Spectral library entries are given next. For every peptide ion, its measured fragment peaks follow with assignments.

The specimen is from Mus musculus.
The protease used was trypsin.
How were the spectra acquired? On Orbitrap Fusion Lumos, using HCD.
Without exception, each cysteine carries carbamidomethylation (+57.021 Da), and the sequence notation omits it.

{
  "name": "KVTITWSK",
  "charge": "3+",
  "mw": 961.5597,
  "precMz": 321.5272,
  "Mz": [101.107, 110.071, 129.066, 129.102, 130.065, 130.087, 130.104, 130.108, 132.081, 147.113, 159.092, 159.112, 161.997, 167.118, 170.060, 183.149, 185.128, 185.171, 187.087, 187.144, 190.139, 197.165, 198.652, 199.107, 199.146, 200.176, 201.123, 202.102, 207.658, 210.160, 211.143, 215.138, 216.134, 222.018, 225.103, 228.114, 228.171, 234.144, 245.070, 257.091, 260.140, 260.181, 267.182, 274.118, 276.170, 278.082, 283.213, 288.134, 293.198, 294.182, 301.222, 311.207, 312.192, 329.219, 346.245, 375.201, 396.298, 403.199, 414.307, 420.223, 424.292, 442.303, 503.262, 521.270],
  "height": [76, 39, 87, 724, 260, 267, 41, 45, 121, 359, 503, 72, 256, 136, 126, 180, 269, 59, 123, 121, 39, 107, 67, 53, 38, 151, 55, 93, 43, 115, 126, 52, 241, 339, 48, 53, 237, 999, 43, 77, 254, 116, 127, 50, 50, 165, 44, 149, 150, 67, 131, 128, 108, 428, 169, 99, 55, 59, 190, 401, 45, 185, 44, 196],
  "label": ["a1", "", "", "y1-H2O", "", "y1-NH3", "y1-H2O 13C", "", "", "y1", "imm W", "", "", "", "", "", "", "", "", "internal-TI-CO", "", "", "", "", "", "a2", "internal-VT", "y3-NH3 2+", "", "b2-H2O", "b2-NH3", "internal-TI", "y2-H2O", "", "", "", "b2", "y2", "", "", "internal-TW-CO", "", "", "internal-WS", "", "", "", "internal-TW", "", "", "a3", "b3-H2O", "b3-NH3", "b3", "", "", "", "y3-NH3", "a4", "y3", "b4-H2O", "b4", "y4-H2O", "y4"]
}
Confidence: very strong, 99%

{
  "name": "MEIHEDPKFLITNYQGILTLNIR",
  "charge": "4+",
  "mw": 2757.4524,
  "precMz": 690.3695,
  "Mz": [175.118, 178.295, 183.148, 187.144, 199.179, 215.138, 233.092, 250.118, 261.090, 271.176, 278.113, 292.128, 379.159, 382.133, 402.246, 483.239, 495.219, 511.234, 515.330, 564.256, 582.317, 599.377, 604.311, 607.293, 616.375, 617.295, 621.307, 640.278, 663.345, 677.848, 711.449, 719.368, 720.340, 722.037, 727.854, 728.363, 729.461, 755.302, 770.412, 776.380, 776.879, 784.893, 785.394, 842.545, 853.433, 858.922, 866.441, 866.924, 868.458, 869.391, 881.562, 899.561, 922.464, 950.953, 958.961, 959.460, 1010.602, 1027.631, 1240.603, 1241.605, 1354.685],
  "height": [89, 40, 49, 72, 53, 63, 44, 41, 72, 47, 43, 57, 44, 83, 150, 41, 65, 77, 320, 36, 43, 34, 52, 36, 769, 17, 70, 80, 44, 59, 35, 39, 41, 38, 43, 58, 999, 522, 41, 92, 100, 103, 221, 98, 42, 47, 67, 96, 51, 37, 55, 687, 54, 125, 83, 204, 47, 78, 55, 68, 76],
  "label": ["y1", "", "", "internal-IT-CO", "", "internal-IT", "a2", "internal-NY-CO", "b2", "y2-NH3", "internal-NY", "internal-YQ", "internal-TNY", "internal-HED", "y3", "a4", "internal-IHED", "b4", "y4", "b9 2+", "", "", "", "", "y5", "", "", "b5", "", "", "y6-H2O", "b12-NH3 2+", "", "", "", "", "y6", "b6", "", "b13-NH3 2+", "b13-NH3 2+ 13C", "b13 2+", "", "y7", "", "", "", "", "", "", "y8-H2O", "y8", "", "", "b16 2+", "", "y9-NH3", "y9", "b10", "b10 13C", ""]
}
Confidence: very strong, 99%

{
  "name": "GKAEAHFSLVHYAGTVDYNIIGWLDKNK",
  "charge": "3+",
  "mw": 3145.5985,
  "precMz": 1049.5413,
  "Mz": [186.124, 261.155, 389.250, 457.241, 504.278, 566.304, 575.311, 589.307, 594.299, 617.357, 656.841, 670.843, 706.358, 734.872, 741.368, 776.385, 785.399, 785.891, 803.437, 835.421, 860.460, 892.448, 892.934, 941.483, 960.470, 973.549, 973.999, 974.523, 985.500, 988.168, 988.485, 1022.501, 1030.987, 1031.183, 1040.555, 1043.551, 1044.195, 1054.024, 1054.540, 1073.536, 1086.640, 1087.537, 1144.573, 1173.091, 1177.606, 1200.666, 1204.124, 1277.654, 1278.138, 1340.676, 1345.706, 1346.184, 1363.724, 1381.224, 1382.190, 1478.763, 1479.747, 1481.751, 1577.833, 1578.820, 1735.890, 1737.932, 1806.941, 1970.986],
  "height": [207, 276, 316, 190, 317, 170, 224, 667, 348, 349, 270, 446, 459, 210, 305, 372, 251, 236, 261, 152, 999, 490, 446, 237, 151, 710, 284, 460, 170, 190, 164, 174, 697, 161, 995, 223, 406, 193, 282, 187, 221, 412, 333, 231, 400, 333, 171, 284, 205, 193, 286, 373, 456, 189, 267, 624, 556, 229, 200, 220, 460, 217, 426, 179],
  "label": ["b2", "y2", "y3", "b5", "y4", "a6", "", "b11 2+", "b6", "y5", "", "b12 2+", "b13 2+", "b14 2+", "b7", "b15-H2O 2+", "b15 2+", "", "y6", "", "y7", "b17 2+", "", "b9", "", "y8", "", "", "y17 2+", "", "", "", "b19 2+", "", "b10", "prec-H2O 3+", "", "y18 2+", "", "", "y9", "b20 2+", "", "", "b11", "y10", "", "", "", "b12", "y23 2+", "", "y11", "y24 2+", "", "y12", "", "", "y13", "", "y15", "", "y16", ""]
}
Confidence: very strong, 99%